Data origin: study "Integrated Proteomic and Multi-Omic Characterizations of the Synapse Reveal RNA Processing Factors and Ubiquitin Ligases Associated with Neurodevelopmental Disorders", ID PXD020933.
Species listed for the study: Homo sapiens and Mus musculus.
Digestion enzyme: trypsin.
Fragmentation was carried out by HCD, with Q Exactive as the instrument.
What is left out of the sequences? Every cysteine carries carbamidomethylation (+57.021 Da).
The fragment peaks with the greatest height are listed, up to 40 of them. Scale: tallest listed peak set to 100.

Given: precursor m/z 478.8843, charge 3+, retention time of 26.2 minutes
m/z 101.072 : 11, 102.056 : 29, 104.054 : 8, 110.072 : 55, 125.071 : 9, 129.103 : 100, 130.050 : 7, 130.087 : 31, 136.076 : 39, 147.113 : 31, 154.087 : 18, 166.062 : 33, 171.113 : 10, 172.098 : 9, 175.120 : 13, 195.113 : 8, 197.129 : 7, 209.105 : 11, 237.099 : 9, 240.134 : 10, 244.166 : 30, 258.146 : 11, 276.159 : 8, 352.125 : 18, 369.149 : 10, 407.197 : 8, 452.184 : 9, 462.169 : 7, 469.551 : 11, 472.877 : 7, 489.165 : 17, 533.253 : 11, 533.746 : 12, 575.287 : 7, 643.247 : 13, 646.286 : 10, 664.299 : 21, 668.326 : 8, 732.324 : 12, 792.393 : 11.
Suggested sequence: [+27.9949]-HADQYKEQMEK
Confidence in the match: strong, 90%
Also possible: none
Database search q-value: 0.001
Order not fixed by the main ion series: Q4-Y5, E7-Q8
Peak identities: 147.113 y1, 276.159 y2, 407.197 y3, 664.299 y5, 792.393 y6, 166.062 b1, 237.099 b2, 352.125 b3, 643.247 b5, 129.103 y1-H2O, 130.087 y1-NH3, 258.146 y2-H2O, 646.286 y5-H2O, 533.253 y8-H2O(2+), 533.746 y8-NH3(2+), 462.169 b4-H2O, 209.105 a2, 472.877 precursor-H2O(3+), 101.072 immonium Q, 102.056 immonium E, 104.054 immonium M, 110.072 immonium H, 136.076 immonium Y